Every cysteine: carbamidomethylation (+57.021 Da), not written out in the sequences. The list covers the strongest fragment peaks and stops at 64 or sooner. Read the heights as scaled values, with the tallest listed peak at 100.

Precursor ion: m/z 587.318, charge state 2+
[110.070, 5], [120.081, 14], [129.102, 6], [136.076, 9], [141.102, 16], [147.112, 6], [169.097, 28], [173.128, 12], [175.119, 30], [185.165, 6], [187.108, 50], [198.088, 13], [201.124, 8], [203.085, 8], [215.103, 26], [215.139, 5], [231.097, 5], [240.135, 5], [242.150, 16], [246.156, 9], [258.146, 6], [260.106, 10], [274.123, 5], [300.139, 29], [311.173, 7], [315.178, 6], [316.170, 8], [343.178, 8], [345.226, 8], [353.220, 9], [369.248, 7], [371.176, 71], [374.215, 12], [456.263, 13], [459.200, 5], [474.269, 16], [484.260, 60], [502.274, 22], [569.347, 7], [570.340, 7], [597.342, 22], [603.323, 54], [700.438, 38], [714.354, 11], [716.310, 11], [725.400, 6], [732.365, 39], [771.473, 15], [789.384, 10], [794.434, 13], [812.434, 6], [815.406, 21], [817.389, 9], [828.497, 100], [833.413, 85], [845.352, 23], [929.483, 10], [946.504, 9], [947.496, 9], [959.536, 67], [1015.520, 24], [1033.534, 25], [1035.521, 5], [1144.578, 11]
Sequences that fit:
1. DVMGALLEAVR	confident, 99%
Molecular formula: C50H88N14O16S
Bonds covered: 7 of 10
Protein match: Nuclear protein localization protein 4 homolog (g.27345, A0A1B6FBW7)
Measured neutral mass: 1172.621 Da
Order not fixed by the main ion series: D1-V2, A9-V10
Peak assignments: 175.119 y1 | 187.108 a2 | 215.103 b2 | 242.150 GAL internal | 260.106 MGA internal | 345.226 y3 | 456.263 y4-18 | 474.269 y4 | 569.347 y5-18 | 700.438 y6 | 771.473 y7 | 828.497 y8 | 959.536 y9

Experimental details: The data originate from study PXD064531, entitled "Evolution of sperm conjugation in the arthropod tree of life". Recorded for this sample: organism: Cuerna striata; material: spermatostyles (pooled from several males); extract: SDS-PAGE gel slice, in-gel tryptic digest; fraction: gel slice 2. Proteins were proteolysed with trypsin. The mass spectrometer used for acquisition was Orbitrap Fusion Lumos.